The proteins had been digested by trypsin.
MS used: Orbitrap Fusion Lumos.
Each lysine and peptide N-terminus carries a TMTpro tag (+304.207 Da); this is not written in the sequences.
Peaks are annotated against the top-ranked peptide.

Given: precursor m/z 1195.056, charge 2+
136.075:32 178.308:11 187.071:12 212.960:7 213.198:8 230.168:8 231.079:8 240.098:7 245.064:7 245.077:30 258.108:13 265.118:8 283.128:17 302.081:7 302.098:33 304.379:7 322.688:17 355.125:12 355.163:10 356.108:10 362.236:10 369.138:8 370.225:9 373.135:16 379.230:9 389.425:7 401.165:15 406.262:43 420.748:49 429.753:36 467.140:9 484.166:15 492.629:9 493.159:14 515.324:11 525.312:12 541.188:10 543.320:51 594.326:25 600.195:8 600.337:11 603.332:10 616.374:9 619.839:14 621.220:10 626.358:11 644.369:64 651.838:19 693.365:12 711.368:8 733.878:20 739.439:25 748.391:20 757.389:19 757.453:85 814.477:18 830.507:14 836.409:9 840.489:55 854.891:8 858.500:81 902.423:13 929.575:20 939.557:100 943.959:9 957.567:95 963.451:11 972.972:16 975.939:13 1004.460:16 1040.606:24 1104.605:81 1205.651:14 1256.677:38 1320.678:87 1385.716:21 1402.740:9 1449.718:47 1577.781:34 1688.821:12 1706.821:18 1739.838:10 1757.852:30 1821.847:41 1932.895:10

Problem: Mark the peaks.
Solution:
ion	m/z
y2 +YT	283.128
b1 +T	406.262
b2 +H	543.320
b3 +T	644.369
b4 +L	757.453
b5 +T	858.500
b6 +V	957.567
b7 +M[Oxidation]	1104.605
b8 +T	1205.651
b9 +D	1320.678
b10 +E	1449.718
b11 +Q	1577.781
b12 +E	1706.821
b13 +D	1821.847
b15^2 +EG	1004.460
y2-H2O	265.118
b2-H2O	525.312
b3-H2O	626.358
b4-H2O	739.439
b5-H2O	840.489
b6-H2O	939.557
b7-CH4SO	1040.606
b9-CH4SO	1256.677
b9-H2O^2	651.838
b10-CH4SO	1385.716
b12-H2O	1688.821
b13-CH4SO	1757.852
b13-H2O^2	902.423
b14-H2O	1932.895
a2	515.324
a3	616.374
a5	830.507
a6	929.575
int EG	187.071
int EQ-H2O	240.098
int DE	245.077
int EQ	258.108
int DEG	302.098
int DEQ-H2O	355.125
int DEQ	373.135
int DEGV	401.165
int M[Oxidation]TDE	493.159
immonium Y	136.075

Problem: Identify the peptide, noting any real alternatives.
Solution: THTLTVM[Oxidation]TDEQEDEGVYT
How sure: almost certain

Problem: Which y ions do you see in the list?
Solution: y2.

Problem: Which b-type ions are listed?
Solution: b1, b2, b3, b4, b5, b6, b7, b8, b9, b10, b11, b12, b13 and b15.

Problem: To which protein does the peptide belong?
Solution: Titin (Ttn, A2ASS6), residues 32376 to 32393.

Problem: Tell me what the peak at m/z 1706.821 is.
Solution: The identity of the m/z 1706.821 peak is b12: the first 12 residues (THTLTVMTDEQE), charge 1+.